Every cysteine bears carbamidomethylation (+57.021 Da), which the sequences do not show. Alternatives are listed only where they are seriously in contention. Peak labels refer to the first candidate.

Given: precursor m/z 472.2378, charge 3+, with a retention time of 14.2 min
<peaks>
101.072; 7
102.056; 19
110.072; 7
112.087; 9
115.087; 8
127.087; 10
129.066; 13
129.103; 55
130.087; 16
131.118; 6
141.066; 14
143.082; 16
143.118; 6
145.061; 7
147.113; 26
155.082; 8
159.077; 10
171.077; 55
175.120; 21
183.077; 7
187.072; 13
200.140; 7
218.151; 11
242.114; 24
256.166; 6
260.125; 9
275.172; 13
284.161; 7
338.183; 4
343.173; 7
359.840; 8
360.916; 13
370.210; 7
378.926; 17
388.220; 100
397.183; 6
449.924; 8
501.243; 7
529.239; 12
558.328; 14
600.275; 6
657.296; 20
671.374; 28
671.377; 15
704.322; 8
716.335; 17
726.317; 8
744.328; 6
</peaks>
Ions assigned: 147.113 = y1 | 218.151 = y2 | 275.172 = y3 | 388.220 = y4 | 558.328 = y6 | 671.374 = y7 | 187.072 = b2 | 343.173 = b3 | 529.239 = b5 | 600.275 = b6 | 657.296 = b7 | 744.328 = b8 | 129.103 = y1-18 | 130.087 = y1-17 | 200.140 = y2-18 | 370.210 = y4-18 | 726.317 = b8-18 | 159.077 = a2 | 501.243 = a5 | 716.335 = a8 | 101.072 = int. AG-28 | 129.066 = int. AG | 143.082 = int. P[Oxidation]G-28 | 145.061 = int. GS | 171.077 = int. P[Oxidation]G | 242.114 = int. P[Oxidation]GA | 284.161 = int. P[Oxidation]GI | 102.056 = immonium E | 112.087 = immonium R-17
Candidates:
1) GERGEAGSP[Oxidation]GIP[Oxidation]GAK (confidence 0.90)
Modifications: oxidation on P9 and oxidation on P12 | Calculated mass: 1413.6848 Da | Precursor error: +4.8 ppm | Matched intensity: 75% | Cleavages seen: 11 of 14 | Species: Equus caballus

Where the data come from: Species sampled: Equus caballus. Sample details: material: superficial digital flexor tendon interfascicular matrix. Cleaved with trypsin. MS/MS acquired on Q Exactive.